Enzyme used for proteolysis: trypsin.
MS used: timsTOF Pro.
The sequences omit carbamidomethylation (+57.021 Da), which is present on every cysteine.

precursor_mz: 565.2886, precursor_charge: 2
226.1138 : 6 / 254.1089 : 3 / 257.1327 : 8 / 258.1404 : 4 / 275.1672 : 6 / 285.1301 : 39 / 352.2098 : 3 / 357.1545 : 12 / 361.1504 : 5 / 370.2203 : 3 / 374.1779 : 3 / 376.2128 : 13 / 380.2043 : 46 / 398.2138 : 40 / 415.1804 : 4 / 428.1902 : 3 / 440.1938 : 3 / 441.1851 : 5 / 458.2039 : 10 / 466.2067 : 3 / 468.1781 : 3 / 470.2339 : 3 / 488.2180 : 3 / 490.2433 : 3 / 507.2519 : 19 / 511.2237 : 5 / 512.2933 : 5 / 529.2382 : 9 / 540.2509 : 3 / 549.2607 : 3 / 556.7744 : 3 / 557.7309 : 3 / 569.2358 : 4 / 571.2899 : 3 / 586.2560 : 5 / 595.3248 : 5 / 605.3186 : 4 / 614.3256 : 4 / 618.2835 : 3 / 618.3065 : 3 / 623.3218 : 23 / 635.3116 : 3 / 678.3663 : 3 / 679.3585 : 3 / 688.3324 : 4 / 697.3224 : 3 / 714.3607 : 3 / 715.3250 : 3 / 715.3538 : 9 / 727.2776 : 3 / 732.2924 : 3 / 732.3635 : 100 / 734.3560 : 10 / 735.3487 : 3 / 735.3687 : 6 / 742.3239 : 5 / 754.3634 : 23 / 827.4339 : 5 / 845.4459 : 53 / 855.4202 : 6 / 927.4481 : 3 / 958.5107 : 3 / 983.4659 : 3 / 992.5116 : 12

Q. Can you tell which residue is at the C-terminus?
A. K = lysine.

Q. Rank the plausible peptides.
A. HFIPQMTAGK, probability 99%

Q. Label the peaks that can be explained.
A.
226.1138 internal PQ
257.1327 a2
258.1404 y3-17
275.1672 y3
285.1301 b2
357.1545 internal PQM
361.1504 internal QMT
370.2203 a3
376.2128 y4
380.2043 b3-18
398.2138 b3
458.2039 internal PQMT
470.2339 internal IPQM
507.2519 y5
529.2382 internal PQMTA
556.7744 parent-17(2+)
586.2560 internal PQMTAG
595.3248 a5
605.3186 b5-18
618.2835 y6-17
623.3218 b5
635.3116 y6
714.3607 y7-18
732.3635 y7
754.3634 b6
827.4339 y8-18
845.4459 y8
983.4659 b9
992.5116 y9